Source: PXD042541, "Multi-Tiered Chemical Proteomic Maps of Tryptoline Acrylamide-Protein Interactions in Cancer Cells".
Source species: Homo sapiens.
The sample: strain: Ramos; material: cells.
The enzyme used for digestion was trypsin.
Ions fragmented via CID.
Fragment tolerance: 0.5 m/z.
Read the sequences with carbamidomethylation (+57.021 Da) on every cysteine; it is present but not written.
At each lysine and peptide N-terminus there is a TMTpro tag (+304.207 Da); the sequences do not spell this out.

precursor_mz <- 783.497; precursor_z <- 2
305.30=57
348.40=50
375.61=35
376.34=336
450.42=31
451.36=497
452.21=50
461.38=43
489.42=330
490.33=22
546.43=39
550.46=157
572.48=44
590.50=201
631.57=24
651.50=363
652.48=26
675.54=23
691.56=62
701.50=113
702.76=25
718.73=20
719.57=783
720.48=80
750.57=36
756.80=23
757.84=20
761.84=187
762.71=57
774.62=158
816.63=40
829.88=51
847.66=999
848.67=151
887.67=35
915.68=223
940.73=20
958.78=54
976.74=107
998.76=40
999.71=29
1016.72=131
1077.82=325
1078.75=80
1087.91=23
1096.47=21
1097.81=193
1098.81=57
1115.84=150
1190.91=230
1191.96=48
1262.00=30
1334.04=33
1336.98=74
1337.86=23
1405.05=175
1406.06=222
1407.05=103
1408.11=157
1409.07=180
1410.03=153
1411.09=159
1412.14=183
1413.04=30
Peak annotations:
- 451.36: y1
- 550.46: y2
- 651.50: y3
- 750.57: y4
- 847.66: y5
- 976.74: y6
- 1077.82: y7
- 1190.91: y8
- 376.34: b1
- 489.42: b2
- 590.50: b3
- 719.57: b4
- 816.63: b5
- 915.68: b6
- 1016.72: b7
- 1115.84: b8
- 958.78: y6-H2O
- 572.48: b3-H2O
- 701.50: b4-H2O
- 998.76: b7-H2O
- 1097.81: b8-H2O
- 348.40: a1
- 461.38: a2
- 691.56: a4
- 887.67: a6
- 774.62: prec-H2O++
- 452.21: y1 13C
- 490.33: b2 13C
- 652.48: y3 13C
- 720.48: b4 13C
- 848.67: y5 13C
- 1078.75: y7 13C
- 1098.81: b8-H2O 13C
- 1191.96: y8 13C
Leading candidate: AITEPVTVK
ID confidence: 99%
Modifications: only the fixed ones
Elemental formula: C59[13C]14H126N12[15N]4O20
Calculated mass: 1564.9685 Da
Share of listed intensity explained: 74%
Bond coverage: 8 of 8
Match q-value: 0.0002
Protein's organism: Homo sapiens